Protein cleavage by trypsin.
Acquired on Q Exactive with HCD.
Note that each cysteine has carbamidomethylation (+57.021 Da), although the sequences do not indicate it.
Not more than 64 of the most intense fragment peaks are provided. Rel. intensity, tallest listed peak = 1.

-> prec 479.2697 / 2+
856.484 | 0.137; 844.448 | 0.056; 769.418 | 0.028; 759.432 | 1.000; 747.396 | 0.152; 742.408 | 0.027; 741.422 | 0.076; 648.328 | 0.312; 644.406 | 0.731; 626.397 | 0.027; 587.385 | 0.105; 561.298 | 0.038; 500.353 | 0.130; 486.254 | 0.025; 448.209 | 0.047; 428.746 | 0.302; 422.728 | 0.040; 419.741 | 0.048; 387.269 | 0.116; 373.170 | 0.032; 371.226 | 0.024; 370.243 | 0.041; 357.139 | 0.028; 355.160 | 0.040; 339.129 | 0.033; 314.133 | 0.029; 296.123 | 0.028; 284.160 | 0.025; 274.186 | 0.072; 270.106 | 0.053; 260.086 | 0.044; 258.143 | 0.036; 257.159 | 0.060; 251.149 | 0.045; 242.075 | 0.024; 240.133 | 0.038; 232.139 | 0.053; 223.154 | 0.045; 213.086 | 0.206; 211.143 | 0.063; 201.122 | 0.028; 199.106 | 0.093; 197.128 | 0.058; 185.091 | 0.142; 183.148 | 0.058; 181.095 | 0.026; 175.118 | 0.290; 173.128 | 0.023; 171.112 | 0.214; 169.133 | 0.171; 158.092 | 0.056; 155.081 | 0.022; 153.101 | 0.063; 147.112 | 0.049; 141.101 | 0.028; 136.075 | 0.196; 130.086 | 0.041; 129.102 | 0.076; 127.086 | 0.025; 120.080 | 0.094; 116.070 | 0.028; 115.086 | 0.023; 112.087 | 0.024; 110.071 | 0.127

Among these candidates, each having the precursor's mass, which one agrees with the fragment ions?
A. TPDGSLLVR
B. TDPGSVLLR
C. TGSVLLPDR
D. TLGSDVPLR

A, namely TPDGSLLVR.

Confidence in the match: confident, 99%
Assigned peaks:
175.118,y1
274.186,y2
387.269,y3
500.353,y4
587.385,y5
644.406,y6
759.432,y7
856.484,y8
428.746,y8++
199.106,b2
314.133,b3
158.092,y1-NH3
257.159,y2-NH3
370.243,y3-NH3
626.397,y6-H2O
741.422,y7-H2O
742.408,y7-NH3
419.741,y8-H2O++
181.095,b2-H2O
296.123,b3-H2O
171.112,a2
173.128,int. SL-CO
185.091,int. PD-CO
201.122,int. SL
213.086,int. PD
240.133,int. GSL-H2O
242.075,int. DGS-H2O
258.143,int. GSL
260.086,int. DGS
270.106,int. PDG
357.139,int. PDGS
371.226,int. GSLL
373.170,int. DGSL
112.087,imm R-NH3